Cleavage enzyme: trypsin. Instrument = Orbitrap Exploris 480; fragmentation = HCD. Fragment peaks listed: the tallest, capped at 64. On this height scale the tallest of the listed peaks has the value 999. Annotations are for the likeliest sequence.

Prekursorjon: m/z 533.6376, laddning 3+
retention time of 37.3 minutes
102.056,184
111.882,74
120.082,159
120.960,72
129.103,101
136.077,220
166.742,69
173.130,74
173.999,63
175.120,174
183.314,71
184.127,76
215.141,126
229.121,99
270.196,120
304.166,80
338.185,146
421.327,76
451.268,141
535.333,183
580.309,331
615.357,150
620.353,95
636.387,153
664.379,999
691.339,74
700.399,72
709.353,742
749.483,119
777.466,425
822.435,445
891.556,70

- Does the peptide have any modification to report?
  No.

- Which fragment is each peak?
  y_1+ +R: 175.120
y_2+ +Y: 338.185
y_3+ +L: 451.268
y_4+ +E: 580.309
y_5+ +E: 709.353
y_6+ +L: 822.435
b_2+ +RL: 270.196
b_3++ +P: 184.127
b_5+ +PA: 535.333
b_6+ +E: 664.379
b_7+ +L: 777.466
y_5-H2O+: 691.339
a_6+: 636.387
Imm-E: 102.056
Imm-Y: 136.077

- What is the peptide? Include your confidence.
  RLPPAELLEELYR [99%]

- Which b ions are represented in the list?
  b2, b3, b5, b6 and b7.

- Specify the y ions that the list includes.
  y1, y2, y3, y4, y5 and y6.

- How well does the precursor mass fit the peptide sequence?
  Calculated m/z: 533.6349; error: +5.1 ppm.